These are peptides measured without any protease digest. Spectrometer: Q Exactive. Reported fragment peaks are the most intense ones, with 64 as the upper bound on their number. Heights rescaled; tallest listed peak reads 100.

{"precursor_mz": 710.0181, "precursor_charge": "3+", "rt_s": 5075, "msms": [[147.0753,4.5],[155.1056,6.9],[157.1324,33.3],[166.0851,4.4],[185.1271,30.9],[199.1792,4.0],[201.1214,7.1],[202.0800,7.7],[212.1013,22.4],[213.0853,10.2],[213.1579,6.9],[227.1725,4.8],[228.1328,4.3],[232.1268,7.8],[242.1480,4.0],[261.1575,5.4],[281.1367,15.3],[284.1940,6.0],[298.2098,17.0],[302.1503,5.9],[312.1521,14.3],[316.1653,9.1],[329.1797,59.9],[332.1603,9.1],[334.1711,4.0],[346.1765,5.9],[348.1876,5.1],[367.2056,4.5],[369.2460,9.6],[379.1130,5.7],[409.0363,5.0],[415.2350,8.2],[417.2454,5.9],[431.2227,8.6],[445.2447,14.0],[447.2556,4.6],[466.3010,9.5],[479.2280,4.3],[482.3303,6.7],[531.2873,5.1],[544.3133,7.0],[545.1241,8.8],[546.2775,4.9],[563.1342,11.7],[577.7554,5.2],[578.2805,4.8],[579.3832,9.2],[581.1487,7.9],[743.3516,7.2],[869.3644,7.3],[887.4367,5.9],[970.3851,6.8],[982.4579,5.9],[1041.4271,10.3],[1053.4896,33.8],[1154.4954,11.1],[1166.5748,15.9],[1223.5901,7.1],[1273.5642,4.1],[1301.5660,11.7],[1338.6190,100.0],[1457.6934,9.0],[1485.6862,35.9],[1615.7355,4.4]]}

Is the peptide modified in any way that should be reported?
None.

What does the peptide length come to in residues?
20 amino acid residues.

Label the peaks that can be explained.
[(1338.62, "b13"), (329.18, "y3"), (1485.69, "b14"), (1053.49, "b10"), (157.13, "a2"), (185.13, "b2"), (212.10, "int. NP"), (298.21, "b3"), (1166.57, "b11"), (312.15, "y3-NH3"), (369.25, "b4"), (1457.69, "a14"), (232.13, "y2"), (202.08, "int. SN"), (743.35, "b14++"), (201.12, "int. IS"), (1223.59, "b12"), (261.16, "int. FI"), (348.19, "int. FIS"), (227.17, "int. LL"), (199.18, "int. LL-CO"), (242.15, "int. LAG")]

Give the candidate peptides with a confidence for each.
  ALLAGPHDYDLGDFISNPNV (confidence 99%)

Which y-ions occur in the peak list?
y2 and y3.